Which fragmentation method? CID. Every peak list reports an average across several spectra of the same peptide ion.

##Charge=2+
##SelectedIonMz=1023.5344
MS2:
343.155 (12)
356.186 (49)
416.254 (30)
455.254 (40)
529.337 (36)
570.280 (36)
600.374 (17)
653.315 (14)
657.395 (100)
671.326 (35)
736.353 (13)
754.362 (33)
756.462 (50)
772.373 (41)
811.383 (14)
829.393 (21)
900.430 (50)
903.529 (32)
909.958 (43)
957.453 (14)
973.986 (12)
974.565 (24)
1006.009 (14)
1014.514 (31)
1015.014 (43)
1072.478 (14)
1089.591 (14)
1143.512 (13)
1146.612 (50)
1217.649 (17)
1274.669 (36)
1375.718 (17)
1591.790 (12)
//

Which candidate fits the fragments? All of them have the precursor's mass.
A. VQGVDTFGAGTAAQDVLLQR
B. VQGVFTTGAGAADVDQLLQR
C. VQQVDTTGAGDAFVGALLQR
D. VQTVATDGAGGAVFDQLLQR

Best fit: C

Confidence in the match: 0.99
Marked peaks: 657.395 -> y6, 900.430 -> b9, 756.462 -> y7, 1146.612 -> y11, 356.186 -> b3, 909.958 -> y18(2+), 1015.014 -> precursor-NH3(2+), 772.373 -> b7, 455.254 -> b4, 570.280 -> b5, 1274.669 -> y13, 529.337 -> y4, 671.326 -> b6, 754.362 -> b7-H2O, 903.529 -> y8, 1014.514 -> precursor-H2O(2+), 416.254 -> y3, 974.565 -> y9, 829.393 -> b8, 1375.718 -> y14, 1217.649 -> y12, 600.374 -> y5, 653.315 -> b6-H2O, 1089.591 -> y10, 957.453 -> b10, 1072.478 -> b11, 811.383 -> b8-H2O, 1143.512 -> b12, 973.986 -> y19(2+), 1591.790 -> y16, 343.155 -> internal QVD